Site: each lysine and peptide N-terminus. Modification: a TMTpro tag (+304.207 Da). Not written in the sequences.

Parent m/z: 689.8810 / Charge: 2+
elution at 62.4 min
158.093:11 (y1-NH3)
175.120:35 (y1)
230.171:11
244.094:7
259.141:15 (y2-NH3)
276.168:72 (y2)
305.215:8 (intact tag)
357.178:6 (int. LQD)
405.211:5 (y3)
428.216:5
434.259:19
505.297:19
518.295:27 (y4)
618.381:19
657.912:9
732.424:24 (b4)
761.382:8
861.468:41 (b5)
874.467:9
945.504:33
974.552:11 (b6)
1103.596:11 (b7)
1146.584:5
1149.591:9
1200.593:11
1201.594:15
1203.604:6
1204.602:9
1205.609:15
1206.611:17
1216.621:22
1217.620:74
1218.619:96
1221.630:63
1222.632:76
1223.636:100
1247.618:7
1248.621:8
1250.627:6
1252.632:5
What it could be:
#1 ALQDELETR - 99%
Modified residues: only the fixed ones | Molecular formula: C52[13C]7H100N14[15N]2O21 | Calculated monoisotopic mass: 1377.7424 Da | Error: +3.6 ppm | Explained intensity: 28% | Bonds covered: 5 of 8 | Protein match: Centrosomal protein of 112 kDa (Cep112, Q5PR68) | Position in protein: 869-877 | Species: Mus musculus

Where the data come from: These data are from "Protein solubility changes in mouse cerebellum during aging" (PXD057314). Sample origin: Mus musculus. Sample conditions: run type: fraction series; material: cerebellum; fraction: 30. Digestion: trypsin. Spectra were recorded on Orbitrap Exploris 480 using HCD fragmentation.